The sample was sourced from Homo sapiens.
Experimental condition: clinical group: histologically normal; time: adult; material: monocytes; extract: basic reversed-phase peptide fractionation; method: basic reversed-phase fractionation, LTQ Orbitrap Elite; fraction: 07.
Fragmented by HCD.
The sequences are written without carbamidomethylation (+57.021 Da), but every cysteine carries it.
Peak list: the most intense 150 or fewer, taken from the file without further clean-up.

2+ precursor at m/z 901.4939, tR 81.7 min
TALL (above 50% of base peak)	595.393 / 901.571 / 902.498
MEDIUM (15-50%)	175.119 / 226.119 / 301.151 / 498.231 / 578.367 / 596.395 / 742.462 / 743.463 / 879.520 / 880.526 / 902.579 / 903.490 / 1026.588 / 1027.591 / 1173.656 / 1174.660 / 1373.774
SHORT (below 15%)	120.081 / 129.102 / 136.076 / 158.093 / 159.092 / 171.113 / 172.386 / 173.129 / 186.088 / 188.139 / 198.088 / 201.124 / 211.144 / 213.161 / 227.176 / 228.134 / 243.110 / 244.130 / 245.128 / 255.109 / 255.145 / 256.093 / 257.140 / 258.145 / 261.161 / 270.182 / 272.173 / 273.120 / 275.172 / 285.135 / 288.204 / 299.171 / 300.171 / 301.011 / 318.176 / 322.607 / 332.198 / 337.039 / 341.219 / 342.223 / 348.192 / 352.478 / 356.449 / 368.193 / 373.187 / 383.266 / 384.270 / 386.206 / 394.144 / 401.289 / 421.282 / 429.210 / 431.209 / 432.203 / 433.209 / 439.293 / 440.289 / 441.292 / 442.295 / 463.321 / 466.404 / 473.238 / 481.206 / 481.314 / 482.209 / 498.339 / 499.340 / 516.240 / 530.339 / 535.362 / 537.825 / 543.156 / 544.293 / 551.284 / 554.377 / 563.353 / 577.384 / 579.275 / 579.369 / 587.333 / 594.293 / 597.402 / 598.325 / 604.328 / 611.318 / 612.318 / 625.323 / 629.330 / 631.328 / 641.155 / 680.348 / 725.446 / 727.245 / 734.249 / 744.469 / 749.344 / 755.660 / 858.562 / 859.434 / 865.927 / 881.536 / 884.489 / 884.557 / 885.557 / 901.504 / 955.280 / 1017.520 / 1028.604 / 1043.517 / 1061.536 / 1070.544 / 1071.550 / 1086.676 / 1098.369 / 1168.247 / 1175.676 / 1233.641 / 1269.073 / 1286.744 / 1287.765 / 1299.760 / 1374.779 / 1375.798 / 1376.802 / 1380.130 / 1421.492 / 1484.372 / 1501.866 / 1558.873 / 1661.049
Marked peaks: F immonium (120.081) | y1-NH3 (158.093) | int(LG) (171.113) | int(SL-CO) (173.129) | y1 (175.119) | int(GQ) (186.088) | int(SL) (201.124) | int(PL) (211.144) | b2-H2O (226.119) | int(LL) (227.176) | b2 (244.130) | int(FP) (245.128) | int(GQS-H2O) (255.109) | int(FH-CO) (257.140) | int(LF) (261.161) | int(GQS) (273.120) | int(FH) (285.135) | y2 (288.204) | int(LGQ) (299.171) | b3 (301.151) | int(SLF) (348.192) | int(LGQS) (386.206) | y3 (401.289) | int(PPLL) (421.282) | b4 (429.210) | int(FFH) (432.203) | int(FFH) isotope (433.209) | y4-NH3 (481.314) | b5-H2O (498.231) | y4 (498.339) | y4 isotope (499.340) | b5 (516.240) | y5-NH3 (578.367) | int(FFHF) (579.275) | y5-NH3 isotope (579.369) | y9 2+ (587.333) | y5 (595.393) | y5 isotope (596.395) | y5 2nd isotope (597.402) | b6-H2O (611.318) | b6-H2O isotope (612.318) | b6 (629.330) | y6 (742.462) | y6 isotope (743.463) | y6 2nd isotope (744.469) | y7 (879.520) | y7 isotope (880.526) | y7 2nd isotope (881.536) | y8 (1026.588) | y8 isotope (1027.591) | y9 (1173.656) | y9 isotope (1174.660) | y10 (1286.744) | y11 (1373.774) | y11 isotope (1374.779)
Call: (carb)-SLGQSLFFHFPPLLR (confidence 99%)
Modified residues: carbamylation on the N-terminus
Precursor mass error: +3.2 ppm
Matched intensity: 54%
Backbone bonds with an ion: 13 of 14